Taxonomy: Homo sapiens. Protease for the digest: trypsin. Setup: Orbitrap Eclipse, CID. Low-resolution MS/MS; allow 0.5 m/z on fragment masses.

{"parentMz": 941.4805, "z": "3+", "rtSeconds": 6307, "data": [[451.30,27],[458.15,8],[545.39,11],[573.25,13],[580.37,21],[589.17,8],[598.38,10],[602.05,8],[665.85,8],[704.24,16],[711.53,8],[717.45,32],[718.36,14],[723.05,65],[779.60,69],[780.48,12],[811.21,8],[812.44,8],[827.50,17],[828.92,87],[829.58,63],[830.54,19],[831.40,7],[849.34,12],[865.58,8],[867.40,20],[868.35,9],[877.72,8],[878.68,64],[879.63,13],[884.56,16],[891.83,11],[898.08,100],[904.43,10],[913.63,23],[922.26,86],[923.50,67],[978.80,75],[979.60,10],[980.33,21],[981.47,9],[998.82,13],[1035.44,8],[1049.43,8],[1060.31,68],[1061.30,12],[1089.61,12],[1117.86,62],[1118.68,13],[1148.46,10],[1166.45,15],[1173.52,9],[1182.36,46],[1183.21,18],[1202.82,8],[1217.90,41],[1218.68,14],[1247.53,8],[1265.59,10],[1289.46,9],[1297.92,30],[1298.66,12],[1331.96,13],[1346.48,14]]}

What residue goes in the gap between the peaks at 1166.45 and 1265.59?
They sit 99.14 apart, and that matches valine (V) (residue mass 99.07).

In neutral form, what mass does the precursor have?
Taking the proton mass 1.00728 off the m/z and then multiplying by 3 gives 2821.420 Da.

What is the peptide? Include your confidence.
MPC(cam)AEDYLSVVLNQLC(cam)VLHEK(tmtpro)
Confidence: 0.99

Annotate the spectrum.
451.30	y1
580.37	y2
717.45	y3
830.54	y4
1089.61	y6
545.39	y6++
1202.82	y7
602.05	y7++
665.85	y8++
723.05	y9++
779.60	y10++
828.92	y11++
878.68	y12++
922.26	y13++
978.80	y14++
1060.31	y15++
1117.86	y16++
1182.36	y17++
1217.90	y18++
1297.92	y19++
1346.48	y20++
898.08	y20+++
589.17	b5
704.24	b6
980.33	b8
1166.45	b10
1265.59	b11
811.21	b14++
849.34	b7-H2O
1049.43	b9-H2O
1148.46	b10-H2O
1247.53	b11-H2O
867.40	b7 or b15++
718.36	y3 iso1
831.40	y4 iso1
981.47	b8 iso1

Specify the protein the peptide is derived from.
Albumin (ALB, P02768), residues 470 to 490.

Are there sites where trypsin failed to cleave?
No site was missed.